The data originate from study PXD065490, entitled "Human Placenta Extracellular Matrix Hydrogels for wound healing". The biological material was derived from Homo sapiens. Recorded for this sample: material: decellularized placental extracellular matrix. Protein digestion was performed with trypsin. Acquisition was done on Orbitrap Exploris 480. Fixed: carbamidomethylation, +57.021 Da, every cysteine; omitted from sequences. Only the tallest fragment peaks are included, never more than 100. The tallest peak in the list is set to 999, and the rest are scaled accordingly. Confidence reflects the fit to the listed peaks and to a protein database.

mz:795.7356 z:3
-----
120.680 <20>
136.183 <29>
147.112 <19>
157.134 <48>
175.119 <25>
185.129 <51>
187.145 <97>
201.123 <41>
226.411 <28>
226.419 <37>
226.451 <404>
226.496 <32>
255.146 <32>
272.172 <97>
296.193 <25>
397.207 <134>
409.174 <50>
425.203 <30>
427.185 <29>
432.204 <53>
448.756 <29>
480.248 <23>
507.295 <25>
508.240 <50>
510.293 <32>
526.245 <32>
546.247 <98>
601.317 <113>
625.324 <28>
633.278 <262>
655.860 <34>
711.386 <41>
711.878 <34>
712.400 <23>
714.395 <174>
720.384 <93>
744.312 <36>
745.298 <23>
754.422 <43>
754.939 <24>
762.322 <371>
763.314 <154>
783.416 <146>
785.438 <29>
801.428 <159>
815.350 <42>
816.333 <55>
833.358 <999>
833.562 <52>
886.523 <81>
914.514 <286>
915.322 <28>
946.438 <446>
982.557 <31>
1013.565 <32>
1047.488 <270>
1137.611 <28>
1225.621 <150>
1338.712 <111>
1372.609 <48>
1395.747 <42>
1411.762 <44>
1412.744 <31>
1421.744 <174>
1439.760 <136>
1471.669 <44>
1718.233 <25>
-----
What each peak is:
175.119,y1 +R
272.172,y2 +P
432.204,y3 +C
546.247,y4 +N
633.278,y5 +S
762.322,y6 +E
833.358,y7 +A
946.438,y8 +I
1047.488,y9 +T
1372.609,y12 +N(-17.03)DL
1471.669,y13 +V
601.317,b5
714.395,b6 +L
801.428,b7 +S
914.514,b8 +I
507.295,b9++ +V
1225.621,b11 +N(-17.03)D
1338.712,b12 +L
1439.760,b13 +T
720.384,b13++
255.146,y2-NH3
744.312,y6-H2O
745.298,y6-NH3
815.350,y7-H2O
816.333,y7-NH3
783.416,b7-H2O
448.756,b8-H2O++
1421.744,b13-H2O
711.386,b13-H2O++
711.878,b13-NH3++
886.523,a8
1411.762,a13
157.134,internal IA-CO
185.129,internal IA
201.123,internal LS
397.207,internal SIVN(-17.03)
425.203,internal IVN(-17.03)D
427.185,internal N(-17.03)DLT
ID: MRDVVLSIVN(-17.03)DLTIAESNCPR
Confidence: moderate, 75%
Observed mass: 2384.185 Da